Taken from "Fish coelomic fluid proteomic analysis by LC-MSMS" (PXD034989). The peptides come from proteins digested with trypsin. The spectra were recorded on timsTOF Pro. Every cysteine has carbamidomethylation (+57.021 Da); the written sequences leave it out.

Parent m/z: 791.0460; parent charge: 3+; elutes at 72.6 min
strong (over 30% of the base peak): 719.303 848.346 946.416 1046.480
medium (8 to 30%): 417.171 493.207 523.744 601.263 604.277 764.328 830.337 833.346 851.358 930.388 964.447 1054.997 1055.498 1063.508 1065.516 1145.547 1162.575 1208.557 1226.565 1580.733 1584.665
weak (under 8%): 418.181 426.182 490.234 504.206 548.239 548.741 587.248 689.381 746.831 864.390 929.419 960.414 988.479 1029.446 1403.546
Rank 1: YVPLDQM(+15.99)YSLVVVEDNSNNR 0.90
Modifications: oxidation on M7
Molecular formula: C102H159N27O36S
Calculated monoisotopic mass: 2370.1162 Da
Precursor mass error: -0.0 ppm
Intensity explained: 56%
Backbone bonds with an ion: 7 of 19
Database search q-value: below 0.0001
Precursor neutral mass: 2370.116 Da
Residues whose order the peaks leave open: Y1-V2, P3-L10, S17-R20
Fragment ions:
- 490.234: y4
- 604.277: y5
- 719.303: y6
- 848.346: y7
- 1046.480: y9
- 523.744: y9^2
- 1145.547: y10
- 1054.997: y18^2
- 1226.565: b10
- 587.248: y5-NH3
- 830.337: y7-H2O
- 930.388: y8-NH3
- 1029.446: y9-NH3
- 1162.575: b10-CH4SO
- 1208.557: b10-H2O
- 504.206: int(LDQM(+15.99))
- 601.263: int(PLDQM(+15.99))
- 764.328: int(PLDQM(+15.99)Y)
- 1055.498: y18^2 M+1